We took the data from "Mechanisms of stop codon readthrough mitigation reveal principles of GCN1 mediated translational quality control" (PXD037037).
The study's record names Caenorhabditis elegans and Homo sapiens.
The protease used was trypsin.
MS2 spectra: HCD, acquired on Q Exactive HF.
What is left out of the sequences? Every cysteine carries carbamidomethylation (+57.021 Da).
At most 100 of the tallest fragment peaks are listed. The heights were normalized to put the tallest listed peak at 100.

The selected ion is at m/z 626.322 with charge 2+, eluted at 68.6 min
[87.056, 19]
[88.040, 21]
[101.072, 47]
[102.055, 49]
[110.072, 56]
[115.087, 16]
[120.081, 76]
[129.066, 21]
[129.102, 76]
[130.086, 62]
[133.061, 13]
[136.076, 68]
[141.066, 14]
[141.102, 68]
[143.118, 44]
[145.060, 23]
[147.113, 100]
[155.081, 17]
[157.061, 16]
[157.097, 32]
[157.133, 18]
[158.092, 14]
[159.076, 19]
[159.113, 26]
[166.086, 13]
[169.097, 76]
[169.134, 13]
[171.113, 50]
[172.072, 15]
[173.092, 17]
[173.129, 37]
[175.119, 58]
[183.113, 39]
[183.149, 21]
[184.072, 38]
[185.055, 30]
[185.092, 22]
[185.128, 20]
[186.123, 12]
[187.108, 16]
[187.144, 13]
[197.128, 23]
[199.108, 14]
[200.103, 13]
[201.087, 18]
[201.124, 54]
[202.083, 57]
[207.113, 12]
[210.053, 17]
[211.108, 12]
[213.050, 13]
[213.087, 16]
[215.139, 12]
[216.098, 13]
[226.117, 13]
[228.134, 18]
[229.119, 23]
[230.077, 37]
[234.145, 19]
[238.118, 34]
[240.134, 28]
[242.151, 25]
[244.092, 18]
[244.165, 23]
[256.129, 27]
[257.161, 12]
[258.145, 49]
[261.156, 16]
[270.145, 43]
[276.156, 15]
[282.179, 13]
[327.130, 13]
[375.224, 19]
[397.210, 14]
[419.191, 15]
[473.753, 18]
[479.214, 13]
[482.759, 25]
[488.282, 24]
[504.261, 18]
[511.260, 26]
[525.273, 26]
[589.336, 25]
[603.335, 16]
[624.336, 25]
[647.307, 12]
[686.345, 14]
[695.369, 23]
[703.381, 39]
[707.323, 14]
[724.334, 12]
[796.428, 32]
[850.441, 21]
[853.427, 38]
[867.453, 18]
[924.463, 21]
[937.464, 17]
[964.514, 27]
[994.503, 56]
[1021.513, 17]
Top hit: SGLGSFNTGGGAVK
Chance of being right: 99%
PTMs: none
Calculated mass: 1250.6255 Da
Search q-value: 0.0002
Source protein: ATP-dependent RNA helicase glh-4 (glh-4, O76743)
Position in protein: 519-532
Neutral mass: 1250.629 Da
Stretches of unproven order: S1-G2, G9-V13
Identified fragments: 87.056 N immonium; 120.081 F immonium; 129.102 y1-H2O; 130.086 y1-NH3; 145.060 b2; 147.113 y1; 240.134 b3-H2O; 258.145 b3; 488.282 y6; 589.336 y7; 686.345 y8-NH3; 703.381 y8; 850.441 y9; 937.464 y10; 994.503 y11